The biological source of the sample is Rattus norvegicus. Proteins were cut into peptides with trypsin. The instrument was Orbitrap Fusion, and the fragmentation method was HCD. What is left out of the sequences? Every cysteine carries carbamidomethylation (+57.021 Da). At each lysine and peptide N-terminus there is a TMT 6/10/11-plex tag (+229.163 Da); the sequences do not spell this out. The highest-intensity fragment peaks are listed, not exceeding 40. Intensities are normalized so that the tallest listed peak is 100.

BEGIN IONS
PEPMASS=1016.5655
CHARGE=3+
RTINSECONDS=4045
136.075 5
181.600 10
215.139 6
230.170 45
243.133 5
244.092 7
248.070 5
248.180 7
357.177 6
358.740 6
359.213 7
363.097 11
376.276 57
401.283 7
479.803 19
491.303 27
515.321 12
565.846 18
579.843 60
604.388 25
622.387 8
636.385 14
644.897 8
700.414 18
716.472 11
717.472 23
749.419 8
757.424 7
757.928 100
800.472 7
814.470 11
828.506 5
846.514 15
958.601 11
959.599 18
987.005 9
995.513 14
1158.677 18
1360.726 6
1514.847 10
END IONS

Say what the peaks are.
y1 (376.276), y2 (491.303), y3 (604.388), y4 (717.472), y5 (846.514), y6 (959.599), b1 (359.213), b2 (716.472), b2^2+ (358.740), b4 (958.601), b4^2+ (479.803), b5^2+ (515.321), b6 (1158.677), b6^2+ (579.843), b7^2+ (636.385), b8^2+ (700.414), b9 (1514.847), b9^2+ (757.928), b10^2+ (814.470), b13^2+ (995.513), y5-H2O (828.506), b9-NH3^2+ (749.419), b13-NH3^2+ (987.005), internal IE-CO (215.139), internal IE (243.133), internal QD (244.092), internal CS (248.070), internal LQD (357.177), internal CSD (363.097), tag ion (230.170)

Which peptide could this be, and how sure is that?
1. EKIEAELQDICSDVLELLDK, near certain

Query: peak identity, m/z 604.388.
m/z 604.388 is y3: the last 3 residues (LDK), charge 1+.

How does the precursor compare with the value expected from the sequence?
Referenced to the computed m/z of 1016.5645, the error is +1.0 ppm.

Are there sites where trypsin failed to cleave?
Uncut after K2; total 1.